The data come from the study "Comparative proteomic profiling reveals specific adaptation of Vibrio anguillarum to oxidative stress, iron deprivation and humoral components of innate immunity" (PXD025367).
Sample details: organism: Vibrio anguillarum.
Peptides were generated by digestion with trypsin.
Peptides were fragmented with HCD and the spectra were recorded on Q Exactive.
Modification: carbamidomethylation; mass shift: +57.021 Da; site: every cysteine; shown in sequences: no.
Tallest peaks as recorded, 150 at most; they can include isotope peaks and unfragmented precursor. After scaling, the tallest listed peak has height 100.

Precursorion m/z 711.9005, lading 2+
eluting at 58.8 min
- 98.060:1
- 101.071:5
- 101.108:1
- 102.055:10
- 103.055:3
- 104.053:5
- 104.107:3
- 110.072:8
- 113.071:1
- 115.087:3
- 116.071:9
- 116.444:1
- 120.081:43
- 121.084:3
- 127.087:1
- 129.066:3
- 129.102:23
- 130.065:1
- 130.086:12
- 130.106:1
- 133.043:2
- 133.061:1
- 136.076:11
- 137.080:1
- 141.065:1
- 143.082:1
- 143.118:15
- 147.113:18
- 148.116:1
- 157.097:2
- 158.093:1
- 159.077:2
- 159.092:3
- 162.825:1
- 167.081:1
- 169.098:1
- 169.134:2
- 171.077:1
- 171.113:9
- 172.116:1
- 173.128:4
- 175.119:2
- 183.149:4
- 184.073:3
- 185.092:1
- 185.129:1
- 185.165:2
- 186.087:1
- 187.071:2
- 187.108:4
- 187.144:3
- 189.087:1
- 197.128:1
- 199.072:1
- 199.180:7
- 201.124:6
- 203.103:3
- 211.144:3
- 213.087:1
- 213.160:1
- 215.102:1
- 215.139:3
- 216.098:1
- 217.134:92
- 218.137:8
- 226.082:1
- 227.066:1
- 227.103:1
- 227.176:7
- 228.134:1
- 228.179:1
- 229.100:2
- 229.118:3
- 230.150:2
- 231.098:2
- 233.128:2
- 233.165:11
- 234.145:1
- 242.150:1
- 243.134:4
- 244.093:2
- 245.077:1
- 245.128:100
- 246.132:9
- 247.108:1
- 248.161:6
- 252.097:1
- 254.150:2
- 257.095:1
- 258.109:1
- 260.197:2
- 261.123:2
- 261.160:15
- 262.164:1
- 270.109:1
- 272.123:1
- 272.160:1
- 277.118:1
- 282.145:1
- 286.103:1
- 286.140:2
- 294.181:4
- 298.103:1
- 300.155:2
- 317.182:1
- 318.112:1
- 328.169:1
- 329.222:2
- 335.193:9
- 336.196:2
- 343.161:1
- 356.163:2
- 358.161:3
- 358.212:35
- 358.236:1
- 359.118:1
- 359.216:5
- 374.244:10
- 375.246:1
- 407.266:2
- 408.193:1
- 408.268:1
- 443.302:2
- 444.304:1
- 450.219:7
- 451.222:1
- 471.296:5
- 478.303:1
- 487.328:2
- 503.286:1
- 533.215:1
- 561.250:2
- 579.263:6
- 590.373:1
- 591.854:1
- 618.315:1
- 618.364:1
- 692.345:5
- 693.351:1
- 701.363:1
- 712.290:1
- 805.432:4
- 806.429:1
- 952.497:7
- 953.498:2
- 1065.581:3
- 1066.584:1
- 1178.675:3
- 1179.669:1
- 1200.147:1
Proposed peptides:
- PFLLFILEDSTK, very high, 99%
Modified residues: none | Calculated monoisotopic mass: 1421.7806 Da | Error: +4.1 ppm | Bonds covered: 10 of 11 | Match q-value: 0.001 | Precursor neutral mass: 1421.786 Da
Matched peaks:
101.11 K immonium
102.06 E immonium
120.08 F immonium
121.08 F immonium M+1
129.10 y1-H2O+
130.09 y1-NH3+
130.11 y1-H2O+ M+1
147.11 y1+
148.12 y1+ M+1
171.08 internal-ST-H2O
189.09 internal-ST
199.18 internal-LL-CO
215.14 internal-LE-CO
217.13 a2+
218.14 a2+ M+1
227.07 internal-ED-H2O
227.18 internal-LL
228.18 internal-LL M+1
230.15 y2-H2O+
233.17 internal-FL-CO
243.13 internal-LE
245.08 internal-ED
245.13 b2+
246.13 b2+ M+1
248.16 y2+
261.16 internal-FL
262.16 internal-FL M+1
317.18 y3-H2O+
335.19 y3+
336.20 y3+ M+1
358.16 internal-LED
358.21 b3+
359.22 b3+ M+1
374.24 internal-FLL
375.25 internal-FLL M+1
443.30 a4+
444.30 a4+ M+1
450.22 y4+
451.22 y4+ M+1
471.30 b4+
487.33 internal-LLFI
503.29 internal-FILE
561.25 y5-H2O+
579.26 y5+
590.37 a5+
618.36 b5+
692.35 y6+
693.35 y6+ M+1
805.43 y7+
806.43 y7+ M+1
952.50 y8+
953.50 y8+ M+1
1065.58 y9+
1066.58 y9+ M+1
1178.68 y10+
1179.67 y10+ M+1